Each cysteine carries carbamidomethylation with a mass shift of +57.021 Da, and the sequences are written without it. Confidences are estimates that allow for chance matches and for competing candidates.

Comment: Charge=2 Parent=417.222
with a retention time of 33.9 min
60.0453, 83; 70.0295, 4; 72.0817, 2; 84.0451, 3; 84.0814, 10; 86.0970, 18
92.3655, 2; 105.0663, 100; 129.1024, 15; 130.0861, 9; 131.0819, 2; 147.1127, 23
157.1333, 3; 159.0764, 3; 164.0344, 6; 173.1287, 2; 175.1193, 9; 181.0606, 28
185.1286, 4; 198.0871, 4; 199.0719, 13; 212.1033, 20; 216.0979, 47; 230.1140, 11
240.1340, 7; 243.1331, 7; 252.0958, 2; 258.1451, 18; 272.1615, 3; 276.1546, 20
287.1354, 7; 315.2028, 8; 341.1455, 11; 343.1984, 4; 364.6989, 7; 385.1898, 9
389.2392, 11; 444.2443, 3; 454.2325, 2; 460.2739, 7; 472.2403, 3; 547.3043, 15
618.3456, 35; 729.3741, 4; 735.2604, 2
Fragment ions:
m/z 147.1127: y1
m/z 276.1546: y2
m/z 389.2392: y3
m/z 460.2739: y4
m/z 547.3043: y5
m/z 618.3456: y6
m/z 216.0979: b2
m/z 287.1354: b3
m/z 129.1024: y1-H2O
m/z 130.0861: y1-NH3
m/z 258.1451: y2-H2O
m/z 729.3741: y7-NH3
m/z 364.6989: y7-H2O 2+
m/z 198.0871: b2-H2O
m/z 199.0719: b2-NH3
m/z 60.0453: a1
m/z 131.0819: AS-CO internal
m/z 157.1333: AL-CO internal
m/z 159.0764: AS internal
m/z 185.1286: AL internal
m/z 212.1033: ASA-H2O internal
m/z 230.1140: ASA internal
m/z 243.1331: LE internal
m/z 272.1615: SAL internal
m/z 343.1984: ASAL internal
m/z 84.0451: immonium E-H2O
m/z 84.0814: immonium K-NH3
m/z 86.0970: immonium L/I
Possible peptides:
1) SQASALEK | firm
Modifications: none | Molecular formula: C34H60N10O14 | Monoisotopic mass: 832.4290 Da | Intensity explained: 67% | Bond coverage: 6 of 7 | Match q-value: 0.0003 | Neutral mass: 832.429 Da | Residues the ladder does not order: S1-Q2

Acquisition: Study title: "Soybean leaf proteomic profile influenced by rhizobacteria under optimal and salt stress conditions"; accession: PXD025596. The specimen is from Glycine max. Enzymatic digestion was performed using trypsin. Run on Q Exactive HF.